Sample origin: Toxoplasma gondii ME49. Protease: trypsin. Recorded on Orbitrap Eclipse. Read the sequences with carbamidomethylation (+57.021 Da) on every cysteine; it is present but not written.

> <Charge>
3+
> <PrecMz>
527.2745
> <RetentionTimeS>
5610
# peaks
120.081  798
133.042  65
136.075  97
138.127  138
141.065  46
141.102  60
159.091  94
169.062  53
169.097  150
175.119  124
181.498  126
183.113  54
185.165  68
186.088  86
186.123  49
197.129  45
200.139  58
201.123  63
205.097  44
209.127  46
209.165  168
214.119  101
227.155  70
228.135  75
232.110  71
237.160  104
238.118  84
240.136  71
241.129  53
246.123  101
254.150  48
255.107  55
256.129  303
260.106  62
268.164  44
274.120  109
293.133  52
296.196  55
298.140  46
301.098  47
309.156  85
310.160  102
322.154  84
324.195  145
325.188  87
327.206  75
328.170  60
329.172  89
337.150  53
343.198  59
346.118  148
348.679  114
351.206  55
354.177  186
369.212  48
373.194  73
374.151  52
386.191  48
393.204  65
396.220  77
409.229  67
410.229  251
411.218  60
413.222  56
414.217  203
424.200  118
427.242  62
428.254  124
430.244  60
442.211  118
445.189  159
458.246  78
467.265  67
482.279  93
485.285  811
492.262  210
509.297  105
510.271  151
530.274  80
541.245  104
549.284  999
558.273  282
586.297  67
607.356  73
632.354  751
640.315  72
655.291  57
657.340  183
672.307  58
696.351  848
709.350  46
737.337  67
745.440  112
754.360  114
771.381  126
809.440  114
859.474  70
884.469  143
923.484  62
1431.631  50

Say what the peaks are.
y1 +R at 175.119, y2 +M(ox) at 322.154, y4 +GI at 492.262, y5 +G at 549.284, y6 +F at 696.351, y6^2+ at 348.679, y7 +I at 809.440, y8 +N at 923.484, b2 +AN at 186.088, b3 +C at 346.118, b4 +V at 445.189, b5 +L at 558.273, b6 +V at 657.340, b7 +N at 771.381, b8 +I at 884.469, y4-17^2+ at 238.118, y5-64 at 485.285, y6-64 at 632.354, y7-64 at 745.440, b2-17 at 169.062, b5-17 at 541.245, b6-17 at 640.315, b7-17 at 754.360, a5 at 530.274, internal GGI at 228.135, internal LVN at 327.206, internal CVL at 373.194, internal NCV at 374.151, immonium F at 120.081, immonium C(cam) at 133.042

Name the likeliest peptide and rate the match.
ANCVLVNIFGGIM(ox)R
Match confidence: 99%
Not ruled out: none